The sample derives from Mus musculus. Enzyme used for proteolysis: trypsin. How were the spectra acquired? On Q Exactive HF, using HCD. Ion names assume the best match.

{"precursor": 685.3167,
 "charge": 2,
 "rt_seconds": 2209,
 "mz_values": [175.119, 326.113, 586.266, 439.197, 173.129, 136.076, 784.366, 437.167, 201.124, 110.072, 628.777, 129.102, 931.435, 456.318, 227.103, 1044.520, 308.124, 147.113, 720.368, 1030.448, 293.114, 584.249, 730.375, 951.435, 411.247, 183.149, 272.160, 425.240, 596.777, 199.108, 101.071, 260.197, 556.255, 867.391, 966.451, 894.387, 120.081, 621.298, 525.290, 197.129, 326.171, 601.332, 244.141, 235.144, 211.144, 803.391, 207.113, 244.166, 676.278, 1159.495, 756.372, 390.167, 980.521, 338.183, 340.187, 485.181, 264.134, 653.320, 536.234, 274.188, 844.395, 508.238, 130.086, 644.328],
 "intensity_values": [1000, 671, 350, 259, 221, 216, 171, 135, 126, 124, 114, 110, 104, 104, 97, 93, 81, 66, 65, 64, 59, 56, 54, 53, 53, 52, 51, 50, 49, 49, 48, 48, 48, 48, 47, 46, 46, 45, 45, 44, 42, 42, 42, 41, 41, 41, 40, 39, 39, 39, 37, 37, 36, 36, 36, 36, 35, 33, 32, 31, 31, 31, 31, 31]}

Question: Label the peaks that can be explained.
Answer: 175.119 [y1 +R], 867.391 [y7], 1030.448 [y8 +Y], 1159.495 [y9 +E], 628.777 [y10 2+ +P], 211.144 [b2 +LP], 340.187 [b3 +E], 803.391 [y7-CH4SO], 966.451 [y8-CH4SO], 596.777 [y10-CH4SO 2+], 183.149 [a2], 653.320 [prec-CH4SO 2+], 390.167 [int. PEY], 136.076 [imm(Y)]

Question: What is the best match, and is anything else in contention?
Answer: LPEYSSEEIM(+15.99)R (prob. 0.95)

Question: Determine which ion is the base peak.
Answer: m/z 175.119 is identified as y1, representing the last residue (R), charge 1+.